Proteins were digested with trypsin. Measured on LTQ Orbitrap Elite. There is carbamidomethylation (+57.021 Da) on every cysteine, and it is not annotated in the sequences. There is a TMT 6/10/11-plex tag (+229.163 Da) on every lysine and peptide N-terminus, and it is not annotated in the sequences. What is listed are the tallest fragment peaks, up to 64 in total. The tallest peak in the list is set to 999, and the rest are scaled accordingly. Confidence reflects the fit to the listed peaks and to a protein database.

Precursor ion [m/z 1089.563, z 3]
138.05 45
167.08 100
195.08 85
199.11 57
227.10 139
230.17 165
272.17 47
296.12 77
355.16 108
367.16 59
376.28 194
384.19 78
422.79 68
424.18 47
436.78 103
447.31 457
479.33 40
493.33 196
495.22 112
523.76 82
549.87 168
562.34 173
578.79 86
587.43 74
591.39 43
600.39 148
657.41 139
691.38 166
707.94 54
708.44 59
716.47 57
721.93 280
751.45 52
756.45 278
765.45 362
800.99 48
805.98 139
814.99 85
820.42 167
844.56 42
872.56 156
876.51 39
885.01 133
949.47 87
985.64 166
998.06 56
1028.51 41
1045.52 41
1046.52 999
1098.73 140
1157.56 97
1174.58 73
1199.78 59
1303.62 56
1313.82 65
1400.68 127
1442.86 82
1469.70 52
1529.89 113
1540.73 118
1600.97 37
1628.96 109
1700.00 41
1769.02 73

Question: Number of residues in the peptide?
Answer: It has 23 residues.

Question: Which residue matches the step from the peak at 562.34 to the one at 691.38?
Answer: For a gap of 129.04, the match is glutamate (E), with residue mass 129.04.

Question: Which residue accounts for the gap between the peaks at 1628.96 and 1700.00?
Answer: The interval measures 71.04 and matches alanine (A), residue mass 71.04.

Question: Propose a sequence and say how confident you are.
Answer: KEGVILTNESVAS[Phospho]PEQPEEEDAK (near certain)

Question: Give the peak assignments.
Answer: 199.11 (int PE-CO); 227.10 (int PE); 230.17 (tag ion); 355.16 (int PEQ); 376.28 (y1); 436.78 (b4²⁺); 447.31 (y2); 493.33 (b5²⁺); 523.76 (y7²⁺); 549.87 (b6²⁺); 562.34 (y3); 578.79 (y8-H2O²⁺); 587.43 (b1); 591.39 (b7-H2O²⁺); 600.39 (b7²⁺); 657.41 (b8²⁺); 691.38 (y4); 716.47 (b2); 721.93 (b9²⁺); 756.45 (b10-H2O²⁺); 765.45 (b10²⁺); 805.98 (b11-H2O²⁺); 814.99 (b11²⁺); 820.42 (y5); 844.56 (a4); 872.56 (b4); 885.01 (b13-H3PO4²⁺); 949.47 (y6); 985.64 (b5); 998.06 (b15-H3PO4²⁺); 1028.51 (y7-H2O); 1046.52 (y7); 1098.73 (b6); 1157.56 (y8-NH3); 1174.58 (y8); 1199.78 (b7); 1303.62 (y9); 1313.82 (b8); 1400.68 (y10); 1442.86 (b9); 1469.70 (y11-H3PO4); 1529.89 (b10); 1540.73 (y12-H3PO4); 1600.97 (a11); 1628.96 (b11); 1700.00 (b12); 1769.02 (b13-H3PO4)

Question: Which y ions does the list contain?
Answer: y1, y2, y3, y4, y5, y6, y7, y8, y9 and y10.